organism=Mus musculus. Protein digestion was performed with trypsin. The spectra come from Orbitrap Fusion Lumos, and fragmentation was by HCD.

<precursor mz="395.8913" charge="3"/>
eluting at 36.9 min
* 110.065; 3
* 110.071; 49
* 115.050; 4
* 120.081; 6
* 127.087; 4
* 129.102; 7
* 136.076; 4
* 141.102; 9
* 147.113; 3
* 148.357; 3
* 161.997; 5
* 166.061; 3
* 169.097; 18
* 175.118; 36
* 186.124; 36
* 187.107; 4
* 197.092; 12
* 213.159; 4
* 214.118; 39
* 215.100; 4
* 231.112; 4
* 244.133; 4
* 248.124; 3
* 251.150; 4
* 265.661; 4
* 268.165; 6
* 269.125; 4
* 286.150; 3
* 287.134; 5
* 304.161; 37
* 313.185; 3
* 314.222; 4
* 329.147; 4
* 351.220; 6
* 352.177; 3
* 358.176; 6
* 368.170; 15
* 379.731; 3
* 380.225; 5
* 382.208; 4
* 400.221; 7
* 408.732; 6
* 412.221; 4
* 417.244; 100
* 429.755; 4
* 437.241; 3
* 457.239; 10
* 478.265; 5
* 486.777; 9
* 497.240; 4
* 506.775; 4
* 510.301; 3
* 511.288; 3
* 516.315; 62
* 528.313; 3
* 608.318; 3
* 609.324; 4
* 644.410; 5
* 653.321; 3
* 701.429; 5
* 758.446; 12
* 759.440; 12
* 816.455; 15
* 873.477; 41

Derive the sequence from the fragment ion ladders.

The precursor has m/z 395.8913 and charge 3+, which gives a neutral mass of 1184.652 Da.

Stepping through the y ions from the C-terminus, beginning from water plus a proton (19.018):
y1 175.118: +156.100 = R
y2 304.161: +129.043 = E
y3 417.244: +113.083 = L/I
y4 516.315: +99.071 = V
y ion 758.446: +242.131 = a gap, perhaps E + L/I, or K + N
y ion 873.477: +115.031 = D
Delta (MH+ - last y): 312.18 = a mass that would fit R + R

From the N-terminus, the b series, with one proton (1.007) as its origin:
b2 214.118: +213.111 = a gap, perhaps G + R, or N + V
b3 313.185: +99.067 = V

Combined: (213.111 Da)VD(242.131 Da)VLER. These steps give only the mass of each gap. Read L as L or I.

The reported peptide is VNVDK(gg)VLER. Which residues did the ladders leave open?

213.111 Da is VN, whose residues add up to 213.111.
242.131 Da is K(gg), whose residues add up to 242.138.
Peptide mass: 1184.651 Da (calculated).

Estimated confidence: 99%
Assigned peaks: y1+ at 175.118 | y2+ at 304.161 | y3+ at 417.244 | y4+ at 516.315 | y5+ at 758.446 | y5++ at 379.731 | y6+ at 873.477 | y6++ at 437.241 | y7++ at 486.777 | b2+ at 214.118 | b3+ at 313.185 | y2-H2O+ at 286.150 | y2-NH3+ at 287.134 | y3-NH3+ at 400.221 | y7-NH3++ at 478.265 | b2-NH3+ at 197.092 | b5-NH3+ at 653.321 | a2+ at 186.124 | int(VD-CO) at 187.107 | int(VL) at 213.159 | int(VD) at 215.100 | int(NVD) at 329.147 | int(VDK(gg)) at 457.239